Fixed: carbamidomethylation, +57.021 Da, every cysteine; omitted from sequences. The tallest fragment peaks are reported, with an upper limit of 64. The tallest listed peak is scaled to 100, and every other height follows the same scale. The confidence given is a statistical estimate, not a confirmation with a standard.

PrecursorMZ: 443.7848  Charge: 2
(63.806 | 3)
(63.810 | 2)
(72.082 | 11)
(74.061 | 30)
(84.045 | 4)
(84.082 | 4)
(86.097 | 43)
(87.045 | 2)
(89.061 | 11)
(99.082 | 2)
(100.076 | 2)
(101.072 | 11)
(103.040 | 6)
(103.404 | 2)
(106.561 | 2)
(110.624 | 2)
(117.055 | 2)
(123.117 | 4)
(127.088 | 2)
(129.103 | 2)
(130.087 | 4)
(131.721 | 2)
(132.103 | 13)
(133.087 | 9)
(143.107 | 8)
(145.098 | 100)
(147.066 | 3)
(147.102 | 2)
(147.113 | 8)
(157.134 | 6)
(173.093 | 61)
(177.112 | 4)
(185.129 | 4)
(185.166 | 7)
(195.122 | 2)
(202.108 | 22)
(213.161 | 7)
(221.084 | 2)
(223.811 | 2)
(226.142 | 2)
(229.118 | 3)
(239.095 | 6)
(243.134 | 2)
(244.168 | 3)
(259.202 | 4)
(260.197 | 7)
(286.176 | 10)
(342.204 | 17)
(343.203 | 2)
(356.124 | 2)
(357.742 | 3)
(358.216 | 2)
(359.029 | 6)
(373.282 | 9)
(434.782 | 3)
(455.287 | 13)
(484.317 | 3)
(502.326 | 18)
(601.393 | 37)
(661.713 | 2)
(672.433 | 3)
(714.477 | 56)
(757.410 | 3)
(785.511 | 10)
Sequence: ATILDILK (confidence 45%); ATLLDILK (confidence 45%)
Mass alone cannot separate the I and L versions.
Measured neutral mass: 885.555 Da
Annotated peaks for the leading candidate: 74.061: T immonium; 84.082: K-NH3 immonium; 86.097: L/I immonium; 129.103: y1-H2O; 130.087: y1-NH3; 145.098: a2; 147.113: y1; 173.093: b2; 229.118: internal LD; 260.197: y2; 286.176: b3; 342.204: internal ILD; 357.742: y6 2+; 373.282: y3; 434.782: p-H2O 2+; 455.287: internal ILDI; 601.393: y5; 714.477: y6

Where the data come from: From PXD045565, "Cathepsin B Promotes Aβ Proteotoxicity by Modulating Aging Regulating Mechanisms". The sample derives from Caenorhabditis elegans. Experimental condition: material: whole worm protein extract; extract: anti-Cy5 immunoprecipitation of probe-labelled proteins, gel band 20-70 kDa. The sample was digested using trypsin. Mass spectrometer: Q Exactive. Fragmentation method: HCD.